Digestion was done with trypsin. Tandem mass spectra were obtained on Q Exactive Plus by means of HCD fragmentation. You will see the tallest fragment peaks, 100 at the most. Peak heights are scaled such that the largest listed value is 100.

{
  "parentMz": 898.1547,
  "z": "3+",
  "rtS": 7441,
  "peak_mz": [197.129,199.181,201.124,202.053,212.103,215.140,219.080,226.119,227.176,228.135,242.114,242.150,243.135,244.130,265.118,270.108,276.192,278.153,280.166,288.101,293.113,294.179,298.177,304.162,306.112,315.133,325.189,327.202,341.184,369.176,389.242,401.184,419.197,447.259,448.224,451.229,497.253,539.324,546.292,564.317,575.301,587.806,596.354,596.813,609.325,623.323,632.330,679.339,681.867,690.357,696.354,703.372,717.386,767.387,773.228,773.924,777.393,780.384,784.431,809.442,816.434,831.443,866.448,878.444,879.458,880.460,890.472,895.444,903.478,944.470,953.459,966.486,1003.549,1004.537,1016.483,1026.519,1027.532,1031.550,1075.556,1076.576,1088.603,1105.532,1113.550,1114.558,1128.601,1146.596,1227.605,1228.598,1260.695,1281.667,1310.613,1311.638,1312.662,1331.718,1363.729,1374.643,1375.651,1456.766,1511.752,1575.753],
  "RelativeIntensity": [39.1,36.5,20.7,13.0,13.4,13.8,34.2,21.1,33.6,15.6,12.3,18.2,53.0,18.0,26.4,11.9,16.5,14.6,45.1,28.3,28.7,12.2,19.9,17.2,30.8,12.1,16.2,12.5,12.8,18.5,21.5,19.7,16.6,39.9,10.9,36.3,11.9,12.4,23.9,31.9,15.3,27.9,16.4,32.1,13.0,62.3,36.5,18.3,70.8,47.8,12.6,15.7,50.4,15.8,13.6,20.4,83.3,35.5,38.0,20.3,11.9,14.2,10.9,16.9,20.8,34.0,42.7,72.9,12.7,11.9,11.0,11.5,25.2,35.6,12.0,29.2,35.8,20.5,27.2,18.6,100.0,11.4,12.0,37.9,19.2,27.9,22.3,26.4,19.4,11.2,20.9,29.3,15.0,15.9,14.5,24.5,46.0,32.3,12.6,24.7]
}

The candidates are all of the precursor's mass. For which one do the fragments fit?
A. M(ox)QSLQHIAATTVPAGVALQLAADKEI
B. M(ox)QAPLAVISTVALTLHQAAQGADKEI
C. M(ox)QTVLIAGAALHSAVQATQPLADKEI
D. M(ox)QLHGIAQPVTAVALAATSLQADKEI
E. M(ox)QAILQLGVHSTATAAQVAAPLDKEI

M(ox)QLHGIAQPVTAVALAATSLQADKEI, candidate D.

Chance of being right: 99%
Fragment annotation: 895.444 -> b8, 681.867 -> b13²⁺, 623.323 -> b12-H2O²⁺, 243.135 -> y2-H2O, 717.386 -> b14²⁺, 280.166 -> int PVT-H2O, 632.330 -> b12²⁺, 1004.537 -> y9, 596.813 -> b11²⁺, 1146.596 -> y11, 587.806 -> b11-H2O²⁺, 1075.556 -> y10, 546.292 -> b10²⁺, 389.242 -> y3, 226.119 -> int AAT-H2O, 773.924 -> b15²⁺, 809.442 -> b16²⁺, 298.177 -> int PVT, 1128.601 -> y11-H2O, 242.150 -> int GIA, 244.130 -> int AAT, 325.189 -> b3-CH4SO, 767.387 -> b7, 703.372 -> y6, 575.301 -> y5, 831.443 -> b8-CH4SO, 212.103 -> b2-CH4SO, 903.478 -> y8, 696.354 -> b6, 327.202 -> int ALAA, 315.133 -> int QAD, 816.434 -> y7, 448.224 -> b8²⁺
Probably co-isolated: AM(ox)SIM(ox)NSFVTDIFER/2 at m/z 896.91, with 219.080 -> b2, 304.162 -> y2, 306.112 -> b3, 419.197 -> b4, 451.229 -> y3, 564.317 -> y4, 679.339 -> y5, 780.384 -> y6, 879.458 -> y7, 1026.519 -> y8, 1227.605 -> y10, 1374.643 -> y11